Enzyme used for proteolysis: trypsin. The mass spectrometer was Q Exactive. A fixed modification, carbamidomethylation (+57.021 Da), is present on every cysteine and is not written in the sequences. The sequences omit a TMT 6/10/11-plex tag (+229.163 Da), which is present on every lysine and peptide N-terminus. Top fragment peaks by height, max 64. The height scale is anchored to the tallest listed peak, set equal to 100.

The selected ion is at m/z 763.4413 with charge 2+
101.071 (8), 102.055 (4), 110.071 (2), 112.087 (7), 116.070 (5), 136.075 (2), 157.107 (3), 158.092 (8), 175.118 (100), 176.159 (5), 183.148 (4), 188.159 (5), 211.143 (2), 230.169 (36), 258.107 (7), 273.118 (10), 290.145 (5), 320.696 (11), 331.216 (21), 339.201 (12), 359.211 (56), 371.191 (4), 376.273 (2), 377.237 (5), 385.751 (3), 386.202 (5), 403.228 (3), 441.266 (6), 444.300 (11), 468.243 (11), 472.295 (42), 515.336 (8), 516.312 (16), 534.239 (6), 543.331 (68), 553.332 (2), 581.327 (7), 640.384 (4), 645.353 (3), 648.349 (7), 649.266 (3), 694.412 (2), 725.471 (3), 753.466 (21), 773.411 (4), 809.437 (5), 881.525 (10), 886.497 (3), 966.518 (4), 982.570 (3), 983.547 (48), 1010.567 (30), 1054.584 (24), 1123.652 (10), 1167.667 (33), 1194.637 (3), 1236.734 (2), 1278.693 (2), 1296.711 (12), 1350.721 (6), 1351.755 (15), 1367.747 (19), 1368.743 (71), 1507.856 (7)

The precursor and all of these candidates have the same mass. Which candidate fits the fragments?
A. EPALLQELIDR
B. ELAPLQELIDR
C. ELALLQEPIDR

Selected: B, ELAPLQELIDR. Looking at matched b and y ions, we get 16 for A, 20 for B and 12 for C.

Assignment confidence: 0.99
Identified fragments:
y1 175.118
b3 543.331
b1 359.211
y8 983.547
b2 472.295
whole tag 230.169
y10 1167.667
b7 1010.567
y9 1054.584
a1 331.216
b5 753.466
y4 516.312
b10 1351.755
PLQ internal 339.201
a2 444.300
PLQE internal 468.243
b8 1123.652
b6 881.525
y2-NH3 273.118
imm. Q 101.071
y1-NH3 158.092
a3 515.336
QE internal 258.107
imm. R-NH3 112.087
PLQEL internal 581.327
y2 290.145
y3-NH3 386.202
y6 773.411
LQE internal 371.191
b4 640.384
imm. E 102.055
PL-CO internal 183.148
y8-NH3 966.518
a5 725.471
y7 886.497
y3 403.228
y5 645.353
y1-H2O 157.107
a7 982.570
b9 1236.734
PLQELI internal 694.412
PL internal 211.143